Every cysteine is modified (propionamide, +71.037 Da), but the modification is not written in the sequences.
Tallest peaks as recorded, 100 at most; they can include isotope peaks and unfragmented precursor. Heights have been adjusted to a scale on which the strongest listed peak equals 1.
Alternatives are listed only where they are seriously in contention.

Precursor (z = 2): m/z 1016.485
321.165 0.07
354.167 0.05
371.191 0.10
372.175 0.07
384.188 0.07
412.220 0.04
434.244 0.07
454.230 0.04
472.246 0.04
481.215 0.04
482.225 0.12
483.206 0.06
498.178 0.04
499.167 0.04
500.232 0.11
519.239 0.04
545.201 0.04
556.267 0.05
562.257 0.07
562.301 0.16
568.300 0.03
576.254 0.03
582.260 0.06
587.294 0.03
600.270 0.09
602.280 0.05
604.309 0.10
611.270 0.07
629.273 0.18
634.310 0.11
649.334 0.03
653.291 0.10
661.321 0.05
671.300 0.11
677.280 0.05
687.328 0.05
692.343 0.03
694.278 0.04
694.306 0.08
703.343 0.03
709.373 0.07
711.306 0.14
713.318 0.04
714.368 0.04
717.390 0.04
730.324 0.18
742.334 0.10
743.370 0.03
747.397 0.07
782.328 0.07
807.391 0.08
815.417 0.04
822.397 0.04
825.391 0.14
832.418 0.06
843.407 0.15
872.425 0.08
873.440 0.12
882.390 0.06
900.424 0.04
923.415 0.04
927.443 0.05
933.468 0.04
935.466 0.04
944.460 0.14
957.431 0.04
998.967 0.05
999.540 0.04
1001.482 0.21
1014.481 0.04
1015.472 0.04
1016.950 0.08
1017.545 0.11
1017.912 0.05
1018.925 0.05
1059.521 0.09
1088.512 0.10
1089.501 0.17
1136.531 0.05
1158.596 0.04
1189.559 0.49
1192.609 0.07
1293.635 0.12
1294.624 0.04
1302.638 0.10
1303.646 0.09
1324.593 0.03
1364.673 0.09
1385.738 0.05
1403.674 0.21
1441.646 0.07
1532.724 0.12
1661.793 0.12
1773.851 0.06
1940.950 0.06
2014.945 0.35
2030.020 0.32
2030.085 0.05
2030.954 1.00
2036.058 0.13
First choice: EEIQETLTSEYFQICK, confident
Mods: only the fixed ones; Molecular formula: C89H138N20O32S; Calculated mass: 2030.9507 Da; Backbone bonds with an ion: 13 of 15; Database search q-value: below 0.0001; Source protein: Syntaxin-binding protein 5-like (STXBP5L, Q9Y2K9); Organism: Homo sapiens; Observed mass: 2030.955 Da
Peaks accounted for:
321.165 → y_2
354.167 → b_3-H2O
371.191 → internal EIQ
372.175 → b_3
434.244 → y_3
482.225 → b_4-H2O
483.206 → b_4-NH3
500.232 → b_4
562.301 → y_4
611.270 → b_5-H2O
629.273 → b_5
692.343 → y_5-NH3
709.373 → y_5
730.324 → b_6
815.417 → a_7
822.397 → y_13-NH3++
825.391 → b_7-H2O
843.407 → b_7
872.425 → y_6
927.443 → b_8-NH3
944.460 → b_8
1001.482 → y_7
1014.481 → b_9-NH3
1088.512 → y_8
1189.559 → y_9
1302.638 → y_10
1303.646 → y_10 M+1
1403.674 → y_11
1532.724 → y_12
1773.851 → y_14

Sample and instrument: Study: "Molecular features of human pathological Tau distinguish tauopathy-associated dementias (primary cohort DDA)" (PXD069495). Sampled organism(s): Homo sapiens. Recorded for this sample: material: cerebral cortex; clinical group: Alzheimer disease; extract: sarkosyl-insoluble fraction. Digested with trypsin. Note that the instrument was timsTOF Pro.